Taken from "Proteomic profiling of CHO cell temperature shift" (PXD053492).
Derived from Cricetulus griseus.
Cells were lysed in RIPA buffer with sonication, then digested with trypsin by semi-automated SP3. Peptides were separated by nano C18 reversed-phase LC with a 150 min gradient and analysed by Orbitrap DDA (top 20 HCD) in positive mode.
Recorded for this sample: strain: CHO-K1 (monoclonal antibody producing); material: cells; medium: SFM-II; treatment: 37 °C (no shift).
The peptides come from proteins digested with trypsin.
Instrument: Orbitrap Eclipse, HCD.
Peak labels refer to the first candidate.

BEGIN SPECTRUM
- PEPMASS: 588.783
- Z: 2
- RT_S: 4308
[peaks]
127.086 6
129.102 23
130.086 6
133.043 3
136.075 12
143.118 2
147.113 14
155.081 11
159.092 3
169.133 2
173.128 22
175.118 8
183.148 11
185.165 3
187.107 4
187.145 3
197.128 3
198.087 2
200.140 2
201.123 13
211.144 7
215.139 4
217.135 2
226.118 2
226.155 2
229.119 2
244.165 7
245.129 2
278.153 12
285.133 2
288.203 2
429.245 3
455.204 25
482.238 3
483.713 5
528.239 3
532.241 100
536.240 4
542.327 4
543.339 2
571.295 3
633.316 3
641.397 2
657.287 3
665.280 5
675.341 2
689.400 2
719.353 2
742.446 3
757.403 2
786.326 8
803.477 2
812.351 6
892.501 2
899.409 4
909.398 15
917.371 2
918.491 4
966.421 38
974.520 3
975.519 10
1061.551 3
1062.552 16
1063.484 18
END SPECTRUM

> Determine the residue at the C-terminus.
K (lysine).

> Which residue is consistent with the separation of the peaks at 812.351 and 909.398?
The gap equals 97.047 and corresponds to proline (P), which has a residue mass of 97.053.

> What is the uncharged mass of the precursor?
1175.551 Da, found by subtracting 1.00728 from the m/z and multiplying the difference by 2.

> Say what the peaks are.
m/z 532.241: y9^2
m/z 966.421: y8
m/z 455.204: y7^2
m/z 129.102: y1-18
m/z 1063.484: y9
m/z 909.398: y7
m/z 147.113: y1
m/z 278.153: y2
m/z 183.148: a2
m/z 155.081: internal PG
m/z 211.144: b2
m/z 130.086: y1-17
m/z 812.351: y6
m/z 127.086: internal PG-28
m/z 483.713: y8^2
m/z 665.280: y5
m/z 536.240: y4
m/z 899.409: b8
m/z 657.287: internal PGPFEE
m/z 217.135: internal PF-28
m/z 245.129: internal PF

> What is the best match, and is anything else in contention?
IPGPFEEEMK
ID confidence: confident
Alternatives: n/a

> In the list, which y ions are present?
y1, y2, y4, y5, y6, y7, y8 and y9.